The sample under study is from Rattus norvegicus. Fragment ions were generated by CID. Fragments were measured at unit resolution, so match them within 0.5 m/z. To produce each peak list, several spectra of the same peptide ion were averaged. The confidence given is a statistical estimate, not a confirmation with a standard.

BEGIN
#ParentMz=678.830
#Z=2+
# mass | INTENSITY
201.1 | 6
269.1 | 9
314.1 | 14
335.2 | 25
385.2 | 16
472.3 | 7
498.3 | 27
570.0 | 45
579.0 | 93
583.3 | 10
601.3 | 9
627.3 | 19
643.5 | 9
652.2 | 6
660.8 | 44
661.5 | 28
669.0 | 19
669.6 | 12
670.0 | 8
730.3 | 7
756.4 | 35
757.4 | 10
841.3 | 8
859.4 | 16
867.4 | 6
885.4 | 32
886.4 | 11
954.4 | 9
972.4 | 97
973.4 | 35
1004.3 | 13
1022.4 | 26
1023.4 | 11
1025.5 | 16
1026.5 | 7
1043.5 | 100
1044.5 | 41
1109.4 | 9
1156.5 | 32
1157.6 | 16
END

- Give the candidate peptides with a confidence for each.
  SLIASEEEYSTK
ID confidence: 0.99

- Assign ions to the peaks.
  - b2, 201.1
- b3, 314.1
- y3, 335.2
- b4, 385.2
- b5, 472.3
- y4, 498.3
- y10-H2O^2, 570.0
- y10^2, 579.0
- b6-H2O, 583.3
- b6, 601.3
- y5, 627.3
- b7, 730.3
- y6, 756.4
- y6 M+1, 757.4
- b8-H2O, 841.3
- b8, 859.4
- y7-H2O, 867.4
- y7, 885.4
- y7 M+1, 886.4
- y8-H2O, 954.4
- y8, 972.4
- y8 M+1, 973.4
- b9, 1022.4
- b9 M+1, 1023.4
- y9-H2O, 1025.5
- y9, 1043.5
- y9 M+1, 1044.5
- b10, 1109.4
- y10, 1156.5
- y10 M+1, 1157.6